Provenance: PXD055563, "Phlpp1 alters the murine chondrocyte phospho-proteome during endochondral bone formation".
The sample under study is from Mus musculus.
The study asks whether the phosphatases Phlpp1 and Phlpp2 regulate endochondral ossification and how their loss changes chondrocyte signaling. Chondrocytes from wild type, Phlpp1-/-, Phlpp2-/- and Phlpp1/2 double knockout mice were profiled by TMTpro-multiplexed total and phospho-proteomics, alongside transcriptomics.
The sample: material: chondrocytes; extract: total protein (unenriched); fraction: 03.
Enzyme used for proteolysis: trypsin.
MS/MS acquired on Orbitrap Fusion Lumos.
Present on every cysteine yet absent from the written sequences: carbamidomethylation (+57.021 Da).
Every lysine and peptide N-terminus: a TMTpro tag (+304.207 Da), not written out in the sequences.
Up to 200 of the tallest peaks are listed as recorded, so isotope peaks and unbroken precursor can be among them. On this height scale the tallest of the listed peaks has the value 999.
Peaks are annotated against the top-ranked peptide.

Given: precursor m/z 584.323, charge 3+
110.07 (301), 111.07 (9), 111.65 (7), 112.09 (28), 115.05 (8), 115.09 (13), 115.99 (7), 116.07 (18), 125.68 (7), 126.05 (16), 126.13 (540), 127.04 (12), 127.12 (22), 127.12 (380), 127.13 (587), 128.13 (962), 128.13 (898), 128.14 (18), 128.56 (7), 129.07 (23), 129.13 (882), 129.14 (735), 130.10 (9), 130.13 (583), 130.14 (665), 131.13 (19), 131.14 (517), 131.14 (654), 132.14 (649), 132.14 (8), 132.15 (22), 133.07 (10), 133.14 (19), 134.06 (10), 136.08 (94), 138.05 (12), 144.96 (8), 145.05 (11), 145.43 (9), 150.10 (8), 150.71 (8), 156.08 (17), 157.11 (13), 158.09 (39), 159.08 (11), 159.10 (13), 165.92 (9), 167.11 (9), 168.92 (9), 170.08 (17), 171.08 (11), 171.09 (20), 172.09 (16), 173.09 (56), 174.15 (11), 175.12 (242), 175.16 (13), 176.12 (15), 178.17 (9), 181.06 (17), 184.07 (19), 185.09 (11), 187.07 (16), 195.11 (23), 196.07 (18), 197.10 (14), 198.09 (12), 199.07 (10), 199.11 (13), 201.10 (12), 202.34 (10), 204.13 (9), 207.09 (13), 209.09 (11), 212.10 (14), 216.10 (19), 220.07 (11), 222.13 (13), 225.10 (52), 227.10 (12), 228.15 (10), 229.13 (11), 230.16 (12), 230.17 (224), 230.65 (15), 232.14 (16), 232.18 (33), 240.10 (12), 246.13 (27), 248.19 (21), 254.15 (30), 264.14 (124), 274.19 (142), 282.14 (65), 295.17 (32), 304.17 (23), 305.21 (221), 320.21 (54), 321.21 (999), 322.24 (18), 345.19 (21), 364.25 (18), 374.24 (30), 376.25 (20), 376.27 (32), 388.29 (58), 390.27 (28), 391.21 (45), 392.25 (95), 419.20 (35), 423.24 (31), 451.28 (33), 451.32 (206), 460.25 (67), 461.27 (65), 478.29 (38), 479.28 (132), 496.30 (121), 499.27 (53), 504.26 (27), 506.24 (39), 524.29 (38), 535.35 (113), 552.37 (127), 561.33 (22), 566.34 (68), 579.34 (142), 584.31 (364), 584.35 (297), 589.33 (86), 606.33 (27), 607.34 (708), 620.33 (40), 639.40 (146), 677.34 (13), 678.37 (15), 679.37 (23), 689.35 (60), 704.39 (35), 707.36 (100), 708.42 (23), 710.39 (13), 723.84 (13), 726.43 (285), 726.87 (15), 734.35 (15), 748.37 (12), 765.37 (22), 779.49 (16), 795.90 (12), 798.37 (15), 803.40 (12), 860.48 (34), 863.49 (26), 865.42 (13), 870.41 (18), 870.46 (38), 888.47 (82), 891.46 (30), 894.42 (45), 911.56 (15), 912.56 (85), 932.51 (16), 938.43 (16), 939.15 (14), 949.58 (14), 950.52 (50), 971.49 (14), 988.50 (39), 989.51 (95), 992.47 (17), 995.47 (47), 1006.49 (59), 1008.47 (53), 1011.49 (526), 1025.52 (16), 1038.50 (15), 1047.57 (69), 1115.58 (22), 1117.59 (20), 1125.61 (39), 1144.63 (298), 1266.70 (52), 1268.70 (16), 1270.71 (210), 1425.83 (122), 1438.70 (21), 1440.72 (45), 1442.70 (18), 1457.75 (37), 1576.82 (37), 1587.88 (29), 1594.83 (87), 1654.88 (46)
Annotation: 451.32 y1, 552.37 y2, 639.40 y3, 320.21 y3++, 726.43 y4, 863.49 y5, 950.52 y6, 1047.57 y7, 524.29 y7++, 1144.63 y8, 392.25 b1, 479.28 b2, 607.34 b3, 704.39 b4, 888.47 b6, 708.42 y4-H2O, 423.24 y5-H2O++, 932.51 y6-H2O, 461.27 b2-H2O, 589.33 b3-H2O, 870.46 b6-H2O, 504.26 b7-H2O++, 364.25 a1, 451.28 a2, 579.34 a3, 860.48 a6, 282.14 internal PPS, 419.20 internal PPSH, 506.24 internal PPSHS, 110.07 immonium H, 305.21 whole tag, 126.13 reporter, 127.12 reporter, 127.12 reporter, 127.13 reporter, 128.13 reporter, 128.13 reporter, 128.14 reporter, 129.13 reporter, 129.14 reporter, 130.13 reporter, 130.14 reporter, 131.13 reporter, 131.14 reporter, 131.14 reporter, 132.14 reporter, 132.14 reporter, 132.15 reporter, 133.14 reporter, 111.07 immonium H 13C
Candidates, best first:
* SSQPPSHSSTK 99%
Molecular formula: C62[13C]14H125N17[15N]4O25 | Share of listed intensity explained: 64% | Source protein: Arf-GAP domain and FG repeat-containing protein 2 (Agfg2, Q80WC7) | Taxon: Mus musculus | Neutral mass: 1749.947 Da | Stretches of unproven order: none